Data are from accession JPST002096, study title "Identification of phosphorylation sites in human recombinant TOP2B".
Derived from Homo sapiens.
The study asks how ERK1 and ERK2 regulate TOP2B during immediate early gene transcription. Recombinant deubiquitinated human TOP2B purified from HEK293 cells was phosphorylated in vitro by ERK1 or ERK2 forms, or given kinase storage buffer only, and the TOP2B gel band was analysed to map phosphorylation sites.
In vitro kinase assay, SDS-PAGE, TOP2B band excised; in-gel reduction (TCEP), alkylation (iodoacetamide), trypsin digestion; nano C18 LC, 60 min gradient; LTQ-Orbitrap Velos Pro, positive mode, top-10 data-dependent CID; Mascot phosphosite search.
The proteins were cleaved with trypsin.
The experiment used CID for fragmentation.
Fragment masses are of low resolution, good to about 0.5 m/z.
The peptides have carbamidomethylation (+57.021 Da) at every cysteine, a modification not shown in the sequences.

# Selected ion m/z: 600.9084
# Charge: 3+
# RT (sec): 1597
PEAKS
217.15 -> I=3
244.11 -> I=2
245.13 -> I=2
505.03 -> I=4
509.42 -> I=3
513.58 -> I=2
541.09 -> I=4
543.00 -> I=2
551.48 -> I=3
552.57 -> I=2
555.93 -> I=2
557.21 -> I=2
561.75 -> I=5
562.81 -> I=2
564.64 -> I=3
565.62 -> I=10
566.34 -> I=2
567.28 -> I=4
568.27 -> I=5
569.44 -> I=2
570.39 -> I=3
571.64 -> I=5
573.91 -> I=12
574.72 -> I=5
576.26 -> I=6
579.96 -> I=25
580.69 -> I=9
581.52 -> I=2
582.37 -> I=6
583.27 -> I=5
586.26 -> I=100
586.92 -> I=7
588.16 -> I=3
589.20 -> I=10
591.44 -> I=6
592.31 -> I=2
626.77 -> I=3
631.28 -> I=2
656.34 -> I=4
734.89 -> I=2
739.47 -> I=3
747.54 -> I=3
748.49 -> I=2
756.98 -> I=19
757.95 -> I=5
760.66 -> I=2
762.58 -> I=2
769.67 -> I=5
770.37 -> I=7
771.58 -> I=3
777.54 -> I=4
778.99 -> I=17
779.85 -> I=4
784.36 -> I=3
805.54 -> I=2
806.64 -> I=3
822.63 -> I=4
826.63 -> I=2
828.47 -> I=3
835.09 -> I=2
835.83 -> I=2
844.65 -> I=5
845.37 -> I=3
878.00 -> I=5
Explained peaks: 217.15 a2 | 589.20 y10-H2O^2 or b5-NH3 | 656.34 y6 | 778.99 y13^2 | 784.36 y7
Assignment: IMIM(ox)TDQDQDGSHIK with an iron(III) ion in place of three protons (+52.911 Da) (unlocalised)
Reliability: 0.35